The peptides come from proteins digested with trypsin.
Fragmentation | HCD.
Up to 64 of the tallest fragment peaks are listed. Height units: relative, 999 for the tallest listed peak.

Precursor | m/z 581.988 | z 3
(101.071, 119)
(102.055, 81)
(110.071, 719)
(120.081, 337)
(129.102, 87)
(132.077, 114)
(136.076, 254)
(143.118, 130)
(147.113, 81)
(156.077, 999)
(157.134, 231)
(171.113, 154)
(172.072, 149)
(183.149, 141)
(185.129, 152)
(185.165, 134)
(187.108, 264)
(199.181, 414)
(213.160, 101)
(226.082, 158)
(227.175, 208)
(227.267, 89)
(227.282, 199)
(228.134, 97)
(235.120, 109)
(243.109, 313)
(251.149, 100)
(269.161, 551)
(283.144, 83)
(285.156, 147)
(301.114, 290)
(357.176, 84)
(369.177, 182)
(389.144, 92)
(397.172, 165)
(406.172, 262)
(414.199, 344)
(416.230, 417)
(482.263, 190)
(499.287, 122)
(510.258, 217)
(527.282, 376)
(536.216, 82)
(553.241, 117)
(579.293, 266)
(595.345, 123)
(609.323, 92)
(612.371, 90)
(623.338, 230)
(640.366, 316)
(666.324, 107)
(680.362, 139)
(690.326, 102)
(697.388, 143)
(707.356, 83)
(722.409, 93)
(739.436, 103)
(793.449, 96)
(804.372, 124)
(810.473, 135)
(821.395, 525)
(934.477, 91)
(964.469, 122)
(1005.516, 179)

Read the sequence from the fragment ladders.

Converting the precursor at m/z 581.988 (3+) to neutral mass gives 1742.942 Da.

Take water plus a proton (19.018) as the start and read the y series from the C-terminus:
y1 156.077: +137.059 = H
y2 269.161: +113.084 = L/I
y3 416.230: +147.069 = F
y4 579.293: +163.063 = Y
y5 707.356: +128.063 = Q
y6 821.395: +114.039 = N
y7 934.477: +113.082 = L/I
y8 1005.516: +71.039 = A
Gap between the last y ion and the whole peptide (MH+): 738.43 = residues not identified by this step

b ions: N-terminus first, starting mass one proton (1.007):
b2 227.175: +226.168 = possibly L/I + L/I
b 527.282: +300.107 = a gap consistent with H + Y, or N + W
b 640.366: +113.084 = L/I
b 739.436: +99.070 = V
b 810.473: +71.037 = A

The steps fix <gap 226.168><gap 300.107>LVALNQYFLH, where a mass stands for residues that they leave open. Leu and Ile weigh the same, so both are written L.

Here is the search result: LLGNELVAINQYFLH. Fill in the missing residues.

226.168: LL, 226.168 by calculation
300.107: GNE, 300.107 by calculation
The whole peptide comes to 1742.936 Da, against 1742.942 measured.

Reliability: 0.99
Labelled peaks: 156.077 = y1, 110.071 = immonium H, 269.161 = y2, 821.395 = y6, 416.230 = y3, 199.181 = a2, 527.282 = b5, 414.199 = internal LGNE, 120.081 = immonium F, 640.366 = b6, 243.109 = internal NQ, 301.114 = internal GNE, 579.293 = y4, 406.172 = internal NQY, 136.076 = immonium Y, 157.134 = internal AI-CO, 623.338 = b6-NH3, 510.258 = b5-NH3, 227.175 = b2, 1005.516 = y8, 171.113 = internal LG, 185.129 = internal AI, 172.072 = internal GN, 285.156 = internal LGN, 810.473 = b8, 185.165 = internal LV-CO, 143.118 = internal LG-CO, 804.372 = y6-NH3, 499.287 = a5, 101.071 = immonium Q, 553.241 = internal NQYF, 739.436 = b7, 690.326 = y5-NH3, 213.160 = internal LV, 251.149 = y2-H2O, 228.134 = internal IN, 793.449 = b8-NH3, 722.409 = b7-NH3, 934.477 = y7, 612.371 = a6, 357.176 = internal NEL, 707.356 = y5, 102.055 = immonium E